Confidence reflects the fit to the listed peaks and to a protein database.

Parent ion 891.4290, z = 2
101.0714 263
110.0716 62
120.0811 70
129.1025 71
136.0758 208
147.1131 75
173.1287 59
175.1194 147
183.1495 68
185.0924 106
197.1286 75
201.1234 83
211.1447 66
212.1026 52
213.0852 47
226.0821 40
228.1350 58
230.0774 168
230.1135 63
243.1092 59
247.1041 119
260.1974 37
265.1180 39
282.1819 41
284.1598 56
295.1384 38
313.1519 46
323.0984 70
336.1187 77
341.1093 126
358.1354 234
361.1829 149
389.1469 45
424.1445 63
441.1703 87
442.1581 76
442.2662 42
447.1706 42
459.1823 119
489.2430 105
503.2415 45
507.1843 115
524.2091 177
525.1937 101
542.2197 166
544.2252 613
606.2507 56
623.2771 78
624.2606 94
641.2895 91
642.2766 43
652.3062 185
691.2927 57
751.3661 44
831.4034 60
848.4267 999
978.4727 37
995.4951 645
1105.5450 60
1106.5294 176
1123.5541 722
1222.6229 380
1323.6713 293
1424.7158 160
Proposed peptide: DNQTTVQFPVYQGER
Confidence: almost certain, 99%
Alternative assignments: none close
Modifications: none; Molecular formula: C77H116N22O27; Error: +3.0 ppm; Intensity explained: 70%; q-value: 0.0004; Observed mass: 1780.843 Da; Peptide ends: one end was not made by the enzyme; Order not fixed by the main ion series: D1-N2, P9-V10, G13-E14
Peak annotations: 101.0714 Q immonium, 120.0811 F immonium, 136.0758 Y immonium, 173.1287 int(TV-CO), 175.1194 y1, 197.1286 int(PV), 201.1234 int(TV), 212.1026 int(QT-H2O), 228.1350 int(VQ), 230.0774 b2, 230.1135 int(QT), 243.1092 int(NQ), 341.1093 b3-NH3, 358.1354 b3, 361.1829 y3, 441.1703 b4-H2O, 442.1581 b4-NH3, 459.1823 b4, 489.2430 y4, 542.2197 b5-H2O, 641.2895 b6-H2O, 642.2766 b6-NH3, 652.3062 y5, 831.4034 y7-NH3, 848.4267 y7, 978.4727 y8-NH3, 995.4951 y8, 1105.5450 y9-H2O, 1106.5294 y9-NH3, 1123.5541 y9, 1222.6229 y10, 1323.6713 y11, 1424.7158 y12

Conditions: The sample is from Saccharomyces cerevisiae. Conditions of this sample: material: affinity-purified protein complexes from cell lysate; medium: YPD rich medium; time: grown to OD600 1.0; extract: anti-FLAG or IgG bead affinity purification, on-bead trypsin digest. The digestion used trypsin. Setup: Q Exactive HF, HCD.